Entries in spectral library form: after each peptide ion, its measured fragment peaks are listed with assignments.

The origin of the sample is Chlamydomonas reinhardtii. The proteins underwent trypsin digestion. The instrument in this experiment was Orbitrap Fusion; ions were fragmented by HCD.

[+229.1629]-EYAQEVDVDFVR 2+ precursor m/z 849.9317
120.081, 14 Imm-F / 158.092, 5 y1-NH3 / 173.148, 3 / 173.473, 12 / 175.119, 42 y1 / 176.159, 3
215.102, 5 internal VD / 219.148, 3 / 230.171, 34 whole tag / 248.180, 4 / 257.160, 7 y2-NH3 / 263.102, 4 internal DF
274.187, 5 y2 / 330.128, 5 internal DVD / 331.217, 18 a1 / 359.214, 46 b1 / 376.275, 4 / 386.221, 4
404.230, 7 y3-NH3 / 421.256, 100 y3 / 425.711, 5 / 475.247, 5 / 494.284, 9 a2 / 519.261, 3 y4-NH3
522.277, 27 b2 / 532.754, 4 / 536.285, 6 y4 / 565.320, 5 a3 / 593.313, 31 b3 / 594.325, 4
635.227, 3 / 635.352, 92 y5 / 693.377, 6 a4 / 721.371, 31 b4 / 733.357, 4 y6-NH3 / 750.384, 13 y6
822.419, 9 / 828.414, 4 / 828.921, 6 / 840.932, 15 parent-H2O 2+ / 841.420, 22 parent-NH3 2+ / 921.486, 3 a6
949.487, 27 b6 / 961.488, 3 / 966.498, 4 / 978.493, 13 y8 / 1047.487, 4 b7-NH3 / 1063.505, 4
1064.512, 97 b7 / 1088.550, 3 / 1089.524, 5 y9-NH3 / 1106.549, 18 y9 / 1163.574, 14 b8 / 1177.585, 35 y10
1260.588, 3 b9-H2O / 1278.608, 72 b9 / 1340.652, 50 y11 / 1397.674, 3 a10 / 1425.677, 13 b10 / 1469.699, 13
1523.734, 4 / 1524.721, 9 / 1541.731, 54 / 1544.741, 27
Match probability: 0.99

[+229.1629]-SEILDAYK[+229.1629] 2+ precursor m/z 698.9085
137.740, 4 / 173.150, 5 / 173.461, 3 / 173.480, 9 / 175.119, 6 / 176.160, 6
186.154, 3 / 230.171, 44 whole tag / 248.181, 5 / 289.210, 3 a1 / 304.702, 3 / 317.202, 13 b1
376.276, 27 y1 / 418.252, 8 a2 / 446.245, 35 b2 / 490.791, 3 / 508.289, 5 / 509.328, 4
527.341, 5 / 531.336, 8 a3 / 539.341, 16 y2 / 558.329, 4 / 559.330, 30 b3 / 598.284, 4
602.340, 6 / 609.379, 3 / 610.377, 73 y3 / 626.411, 9 / 666.370, 11 / 672.414, 23 b4
673.430, 3 / 689.905, 23 parent-H2O 2+ / 718.908, 4 / 725.403, 29 y4 / 747.919, 5 / 754.472, 5
778.380, 6 / 786.443, 6 / 787.442, 88 b5 / 794.936, 7 / 838.493, 32 y5 / 839.485, 9
858.479, 23 b6 / 893.406, 4 / 910.988, 4 / 912.535, 5 / 933.988, 6 / 951.568, 23 y6
962.507, 3 / 970.008, 8 / 970.521, 4 / 971.020, 13 / 993.552, 5 a7 / 1021.534, 19 b7
1039.554, 9 / 1040.537, 4 / 1080.620, 14 y7 / 1116.586, 3 / 1167.644, 24 / 1221.671, 10
1224.677, 7 / 1238.667, 4 / 1239.679, 100 / 1242.692, 70
Match probability: 0.99

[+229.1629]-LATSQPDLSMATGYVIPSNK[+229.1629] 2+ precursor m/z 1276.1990
136.075, 2 Imm-Y / 141.852, 2 / 173.471, 14 / 173.493, 1 / 204.086, 2 / 230.170, 17 whole tag
301.025, 1 / 315.258, 5 a1 / 343.254, 11 b1 / 376.277, 6 y1 / 414.292, 13 b2 / 415.290, 2
471.314, 2 / 490.319, 4 y2 / 515.341, 9 b3 / 517.275, 2 / 558.346, 2 / 571.824, 3
574.376, 2 a4 / 577.354, 2 y3 / 584.363, 2 b4-H2O / 601.380, 2 / 602.372, 11 b4 / 615.289, 2
619.392, 7 / 628.322, 2 / 656.388, 3 y4-H2O / 673.406, 2 / 674.404, 100 y4 / 702.435, 11 a5
712.422, 8 b5-H2O / 730.432, 34 b5 / 787.488, 15 y5 / 886.563, 7 y6 / 942.510, 20 b7 / 1027.566, 1
1049.628, 2 y7 / 1055.600, 7 b8 / 1106.631, 6 y8 / 1124.643, 2 / 1125.601, 2 b9-NH3 / 1131.554, 1
1142.636, 5 b9 / 1207.684, 5 y9 / 1254.172, 2 / 1256.652, 2 b10-NH3 / 1267.182, 3 parent-H2O 2+ / 1267.689, 10 parent-NH3 2+
1268.171, 10 / 1273.669, 8 b10 / 1278.736, 4 y10 / 1279.722, 3 / 1344.720, 5 b11 / 1409.767, 3 y11
1445.741, 3 b12 / 1496.795, 3 y12 / 1503.775, 2 / 1567.772, 2 / 1609.867, 2 y13 / 1610.875, 3 y13 13C
1665.815, 3 b14 / 1764.871, 2 b15 / 1841.751, 2 / 1932.706, 2
Match probability: 0.99